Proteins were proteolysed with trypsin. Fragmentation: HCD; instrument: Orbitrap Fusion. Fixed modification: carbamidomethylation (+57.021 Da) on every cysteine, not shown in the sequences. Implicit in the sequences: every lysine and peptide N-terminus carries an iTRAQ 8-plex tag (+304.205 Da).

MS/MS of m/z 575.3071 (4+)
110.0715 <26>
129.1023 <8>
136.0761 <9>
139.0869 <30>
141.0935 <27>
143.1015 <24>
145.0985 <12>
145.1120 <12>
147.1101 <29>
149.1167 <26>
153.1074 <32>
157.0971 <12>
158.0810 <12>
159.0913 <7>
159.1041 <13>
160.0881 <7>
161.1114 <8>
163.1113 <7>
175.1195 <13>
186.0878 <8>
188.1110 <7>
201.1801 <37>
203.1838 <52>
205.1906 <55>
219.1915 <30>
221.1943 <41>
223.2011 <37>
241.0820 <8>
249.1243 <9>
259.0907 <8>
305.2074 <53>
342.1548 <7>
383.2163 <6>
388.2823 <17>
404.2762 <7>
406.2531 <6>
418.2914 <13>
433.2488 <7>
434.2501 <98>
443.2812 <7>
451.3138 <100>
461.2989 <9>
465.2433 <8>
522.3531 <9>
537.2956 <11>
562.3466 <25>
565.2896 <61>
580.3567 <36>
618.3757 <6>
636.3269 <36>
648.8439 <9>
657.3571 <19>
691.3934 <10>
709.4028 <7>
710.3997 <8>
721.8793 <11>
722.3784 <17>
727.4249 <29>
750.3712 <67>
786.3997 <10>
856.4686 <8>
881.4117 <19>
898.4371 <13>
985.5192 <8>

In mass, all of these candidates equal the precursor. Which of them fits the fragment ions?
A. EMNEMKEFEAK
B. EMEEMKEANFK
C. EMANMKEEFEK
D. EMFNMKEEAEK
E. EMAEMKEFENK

C, EMANMKEEFEK. Matching the b and y ions to the spectrum gives 4 for A, 3 for B, 14 for C, 4 for D and 4 for E.

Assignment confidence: confident, 99%
Peaks accounted for: int. AN 186.0878, int. EE-H2O 241.0820, int. EE 259.0907, a1 406.2531, b1 434.2501, y1 451.3138, a2 537.2956, y2-H2O 562.3466, b2 565.2896, y2 580.3567, b3 636.3269, b6-NH3^2+ 648.8439, b6^2+ 657.3571, int. KEE 691.3934, y6^2+ 709.4028, y3-NH3 710.3997, b7^2+ 721.8793, a4 722.3784, y3 727.4249, b4 750.3712, b8^2+ 786.3997, y4 856.4686, b5 881.4117, y5 985.5192